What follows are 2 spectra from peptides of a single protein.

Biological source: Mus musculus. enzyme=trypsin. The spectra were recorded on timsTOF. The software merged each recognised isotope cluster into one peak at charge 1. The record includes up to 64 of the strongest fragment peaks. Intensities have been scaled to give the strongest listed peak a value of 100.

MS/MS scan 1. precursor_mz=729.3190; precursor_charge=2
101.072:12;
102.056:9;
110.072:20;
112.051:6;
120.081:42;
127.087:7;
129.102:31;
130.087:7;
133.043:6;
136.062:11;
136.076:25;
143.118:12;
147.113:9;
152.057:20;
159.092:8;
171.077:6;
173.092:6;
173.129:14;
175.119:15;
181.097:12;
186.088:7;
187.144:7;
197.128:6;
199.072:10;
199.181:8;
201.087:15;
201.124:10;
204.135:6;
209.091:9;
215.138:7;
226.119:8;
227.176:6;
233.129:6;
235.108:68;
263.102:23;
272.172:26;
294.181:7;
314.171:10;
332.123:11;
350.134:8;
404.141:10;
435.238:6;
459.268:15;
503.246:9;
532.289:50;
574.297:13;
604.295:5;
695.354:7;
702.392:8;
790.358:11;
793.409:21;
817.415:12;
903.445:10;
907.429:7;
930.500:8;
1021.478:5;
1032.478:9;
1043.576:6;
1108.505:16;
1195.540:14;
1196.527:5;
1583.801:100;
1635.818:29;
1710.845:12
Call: DFSSNDPYPYPR
Reliability: firm, 99%
Fragment ions: F immonium at 120.081; Y immonium at 136.076; y1 at 175.119; a2 at 235.108; b2 at 263.102; y2 at 272.172; b3-H2O at 332.123; b3 at 350.134; int(SSND) at 404.141; y3 at 435.238; y4 at 532.289; y5 at 695.354; y7 at 907.429; y8 at 1021.478; y9 at 1108.505; y10 at 1195.540

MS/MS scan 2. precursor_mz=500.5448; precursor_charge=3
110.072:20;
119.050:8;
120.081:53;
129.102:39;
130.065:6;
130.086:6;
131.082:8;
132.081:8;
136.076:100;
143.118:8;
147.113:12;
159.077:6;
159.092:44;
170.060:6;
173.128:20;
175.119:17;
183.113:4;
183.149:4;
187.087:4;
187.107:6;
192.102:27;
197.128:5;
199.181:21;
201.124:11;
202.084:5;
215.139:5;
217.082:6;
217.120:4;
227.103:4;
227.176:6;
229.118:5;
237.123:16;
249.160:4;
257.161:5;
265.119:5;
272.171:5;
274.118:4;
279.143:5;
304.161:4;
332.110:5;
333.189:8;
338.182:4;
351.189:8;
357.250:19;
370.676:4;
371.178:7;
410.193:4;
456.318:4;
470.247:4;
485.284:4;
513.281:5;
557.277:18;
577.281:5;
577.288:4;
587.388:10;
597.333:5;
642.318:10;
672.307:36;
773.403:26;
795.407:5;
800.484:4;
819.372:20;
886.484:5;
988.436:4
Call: YTDDWFN(+0.98)SHGTR
Reliability: firm, 99%
Fragment ions: H immonium at 110.072; F immonium at 120.081; int(GT-CO) at 131.082; Y immonium at 136.076; int(GT) at 159.077; W immonium at 159.092; y1 at 175.119; int(TD) at 217.082; a2 at 237.123; b2 at 265.119; y5^2+ at 279.143; int(TDD) at 332.110; y3 at 333.189; y7^2+ at 410.193; y4 at 470.247; y5 at 557.277; y6 at 672.307; y7 at 819.372; y8-NH3 at 988.436

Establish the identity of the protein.
Neuroendocrine convertase 2 (Pcsk2, P21661).

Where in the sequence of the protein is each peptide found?
DFSSNDPYPYPR (187-198), YTDDWFNSHGTR (199-210).

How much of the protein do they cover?
24 of 637 residues, which is 4%.